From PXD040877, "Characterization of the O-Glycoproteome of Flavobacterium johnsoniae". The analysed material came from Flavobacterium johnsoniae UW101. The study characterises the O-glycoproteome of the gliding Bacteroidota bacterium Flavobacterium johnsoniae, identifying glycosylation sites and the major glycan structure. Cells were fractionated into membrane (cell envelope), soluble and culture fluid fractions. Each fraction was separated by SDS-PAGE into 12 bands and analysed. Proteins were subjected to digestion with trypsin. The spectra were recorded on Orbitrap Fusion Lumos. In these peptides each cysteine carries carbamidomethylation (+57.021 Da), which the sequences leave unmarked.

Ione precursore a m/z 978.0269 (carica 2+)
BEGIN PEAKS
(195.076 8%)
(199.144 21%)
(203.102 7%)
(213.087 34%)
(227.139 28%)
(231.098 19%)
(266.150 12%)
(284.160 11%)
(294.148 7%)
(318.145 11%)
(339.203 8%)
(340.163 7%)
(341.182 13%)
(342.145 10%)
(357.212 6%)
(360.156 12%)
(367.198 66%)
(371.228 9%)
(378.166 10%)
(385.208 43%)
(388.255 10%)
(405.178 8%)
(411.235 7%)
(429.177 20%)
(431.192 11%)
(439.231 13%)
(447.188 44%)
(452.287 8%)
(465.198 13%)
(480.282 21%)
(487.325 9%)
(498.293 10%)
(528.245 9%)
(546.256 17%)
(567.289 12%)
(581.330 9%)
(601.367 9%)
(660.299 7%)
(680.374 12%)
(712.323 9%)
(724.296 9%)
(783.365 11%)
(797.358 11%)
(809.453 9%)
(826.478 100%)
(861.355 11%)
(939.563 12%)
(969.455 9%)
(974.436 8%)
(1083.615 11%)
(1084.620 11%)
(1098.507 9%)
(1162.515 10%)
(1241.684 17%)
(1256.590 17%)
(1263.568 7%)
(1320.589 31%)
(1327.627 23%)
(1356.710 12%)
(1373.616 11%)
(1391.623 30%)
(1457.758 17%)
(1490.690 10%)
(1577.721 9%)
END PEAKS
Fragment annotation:
199.144  a2
227.139  b2
266.150  b3-H2O
284.160  b3
339.203  int. LPGA
340.163  int. PGAN
357.212  a4
367.198  b4-H2O
371.228  y3-NH3
385.208  b4
388.255  y3
439.231  int. PGANV
480.282  b5-H2O
487.325  y4
498.293  b5
567.289  int. PGANVQ
581.330  b6-H2O
601.367  y5
809.453  y8-NH3
826.478  y8
939.563  y9
1083.615  y11
1084.620  y11 iso1
1241.684  y13
1356.710  y14
1457.758  y15
Top hit: (+26)-VTGTITDGTGSLPGANVQIK
P(correct): 90%
Share of listed intensity explained: 49%; Cleavages seen: 12 of 19; Taxon: Flavobacterium johnsoniae; Precursor neutral mass: 1954.039 Da